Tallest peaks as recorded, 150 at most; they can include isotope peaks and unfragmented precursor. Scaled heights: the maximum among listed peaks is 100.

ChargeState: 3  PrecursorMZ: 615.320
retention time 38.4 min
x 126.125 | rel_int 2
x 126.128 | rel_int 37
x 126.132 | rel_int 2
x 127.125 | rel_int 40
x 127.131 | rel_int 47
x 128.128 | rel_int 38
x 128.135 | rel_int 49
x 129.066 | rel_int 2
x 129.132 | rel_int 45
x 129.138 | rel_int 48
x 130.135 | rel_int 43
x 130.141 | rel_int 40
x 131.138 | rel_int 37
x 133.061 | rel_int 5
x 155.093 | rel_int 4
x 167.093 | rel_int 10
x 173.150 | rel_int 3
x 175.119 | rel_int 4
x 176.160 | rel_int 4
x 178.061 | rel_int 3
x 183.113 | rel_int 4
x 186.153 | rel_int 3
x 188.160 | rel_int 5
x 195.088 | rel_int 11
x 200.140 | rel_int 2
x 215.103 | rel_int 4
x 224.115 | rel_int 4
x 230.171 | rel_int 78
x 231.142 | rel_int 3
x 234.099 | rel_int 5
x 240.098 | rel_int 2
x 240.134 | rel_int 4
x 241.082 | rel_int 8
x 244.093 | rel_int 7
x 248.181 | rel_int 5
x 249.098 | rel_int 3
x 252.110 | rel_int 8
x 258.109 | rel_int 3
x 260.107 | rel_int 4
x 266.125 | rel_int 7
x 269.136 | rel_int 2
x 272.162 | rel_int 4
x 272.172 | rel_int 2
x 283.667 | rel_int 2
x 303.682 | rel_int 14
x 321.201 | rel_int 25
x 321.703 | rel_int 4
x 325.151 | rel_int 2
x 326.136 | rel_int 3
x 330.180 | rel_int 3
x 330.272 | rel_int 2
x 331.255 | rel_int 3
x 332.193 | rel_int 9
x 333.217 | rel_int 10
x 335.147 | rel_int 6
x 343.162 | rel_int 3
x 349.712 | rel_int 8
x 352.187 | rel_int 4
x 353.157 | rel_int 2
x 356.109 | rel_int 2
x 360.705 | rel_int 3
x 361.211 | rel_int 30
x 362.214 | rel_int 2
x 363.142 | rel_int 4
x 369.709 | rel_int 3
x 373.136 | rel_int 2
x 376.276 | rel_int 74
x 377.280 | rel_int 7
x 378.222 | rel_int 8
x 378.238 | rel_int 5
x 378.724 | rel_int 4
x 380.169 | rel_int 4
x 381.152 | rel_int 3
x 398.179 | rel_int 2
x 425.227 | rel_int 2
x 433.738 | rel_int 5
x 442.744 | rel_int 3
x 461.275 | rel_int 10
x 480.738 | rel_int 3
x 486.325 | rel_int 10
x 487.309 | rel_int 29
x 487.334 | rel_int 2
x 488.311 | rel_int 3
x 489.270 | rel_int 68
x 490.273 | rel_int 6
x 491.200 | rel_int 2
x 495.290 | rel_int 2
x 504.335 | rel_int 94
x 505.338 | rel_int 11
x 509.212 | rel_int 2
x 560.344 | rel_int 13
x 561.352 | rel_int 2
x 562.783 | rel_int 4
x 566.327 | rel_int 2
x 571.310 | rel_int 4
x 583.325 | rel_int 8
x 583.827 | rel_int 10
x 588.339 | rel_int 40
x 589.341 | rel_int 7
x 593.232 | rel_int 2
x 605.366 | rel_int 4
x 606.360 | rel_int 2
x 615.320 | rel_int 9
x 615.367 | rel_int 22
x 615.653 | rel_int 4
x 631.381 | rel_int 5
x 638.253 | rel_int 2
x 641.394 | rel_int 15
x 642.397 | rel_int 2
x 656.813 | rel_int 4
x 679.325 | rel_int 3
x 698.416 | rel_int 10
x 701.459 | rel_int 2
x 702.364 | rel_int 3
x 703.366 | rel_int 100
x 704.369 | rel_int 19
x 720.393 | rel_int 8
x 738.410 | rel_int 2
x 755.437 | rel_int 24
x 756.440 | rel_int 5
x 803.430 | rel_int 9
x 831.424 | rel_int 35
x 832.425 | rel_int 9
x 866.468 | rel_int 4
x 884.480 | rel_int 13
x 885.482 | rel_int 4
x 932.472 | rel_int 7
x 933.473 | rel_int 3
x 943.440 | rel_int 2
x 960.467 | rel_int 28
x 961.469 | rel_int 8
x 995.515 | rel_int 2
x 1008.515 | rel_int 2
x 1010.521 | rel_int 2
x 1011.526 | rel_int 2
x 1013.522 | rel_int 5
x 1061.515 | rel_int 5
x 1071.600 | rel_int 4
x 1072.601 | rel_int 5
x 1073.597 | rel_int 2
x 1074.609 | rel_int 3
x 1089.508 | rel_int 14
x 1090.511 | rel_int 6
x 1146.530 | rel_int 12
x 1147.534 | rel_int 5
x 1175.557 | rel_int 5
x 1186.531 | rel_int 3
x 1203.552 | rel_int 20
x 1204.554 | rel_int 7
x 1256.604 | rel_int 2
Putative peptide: (tmt)-MQVDQEEGGHQK(tmt)
Match probability: 99%
Chemical formula: C71[13C]8H128N20[15N]2O26S; Matched intensity: 85%; Cleavages seen: 11 of 11; Protein's organism: Mus musculus; Observed mass: 1842.938 Da
Marked peaks: y(1) 376.276 | y(2) 504.335 | y(3) 641.394 | y(3)^2 321.201 | y(4) 698.416 | y(4)^2 349.712 | y(5) 755.437 | y(5)^2 378.222 | y(6) 884.480 | y(6)^2 442.744 | y(7) 1013.522 | y(9) 1256.604 | b(1) 361.211 | b(2) 489.270 | b(3) 588.339 | b(4) 703.366 | b(5) 831.424 | b(6) 960.467 | b(7) 1089.508 | b(8) 1146.530 | b(9) 1203.552 | y(2)-H2O 486.325 | y(2)-NH3 487.309 | y(5)-NH3 738.410 | y(5)-NH3^2 369.709 | y(6)-H2O 866.468 | y(6)-H2O^2 433.738 | y(7)-H2O 995.515 | y(8)-NH3^2 562.783 | b(3)-NH3 571.310 | b(6)-NH3 943.440 | b(9)-NH3 1186.531 | a(1) 333.217 | a(2) 461.275 | a(3) 560.344 | a(5) 803.430 | a(6) 932.472 | a(7) 1061.515 | a(9) 1175.557 | p^3 615.320 | internal GH-CO 167.093 | internal GH 195.088 | internal VD 215.103 | internal QE-H2O 240.098 | internal DQ 244.093 | internal GGH 252.110 | internal QE 258.109 | internal HQ 266.125 | internal QVD 343.162 | internal DQE 373.136 | internal GGHQ 380.169 | internal EGGH 381.152 | cleaved tag 230.171 | reporter 126.125 | reporter 126.128 | reporter 126.132 | reporter 127.125 | reporter 127.131 | reporter 128.128 | reporter 128.135 | reporter 129.132 | reporter 129.138 | reporter 130.135 | reporter 130.141 | reporter 131.138 | y(3)^2+i 321.703 | b(1)+i 362.214 | y(1)+i 377.280 | y(5)^2+i 378.724 | y(2)-NH3+i 488.311 | b(2)+i 490.273 | y(2)+i 505.338 | a(3)+i 561.352 | b(3)+i 589.341 | p^3+i 615.653 | y(3)+i 642.397 | b(4)+i 704.369 | y(5)+i 756.440 | b(5)+i 832.425 | y(6)+i 885.482 | a(6)+i 933.473 | b(6)+i 961.469 | b(7)+i 1090.511 | b(8)+i 1147.534 | b(9)+i 1204.554

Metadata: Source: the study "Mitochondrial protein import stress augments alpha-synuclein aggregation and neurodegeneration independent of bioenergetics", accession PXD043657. organism=Mus musculus. Conditions of this sample: material: spinal cord, Triton X-100 insoluble fraction; extract: 0.5% Triton X-100 insoluble fraction. Digested with trypsin. The experiment used Orbitrap Fusion Lumos as its mass spectrometer.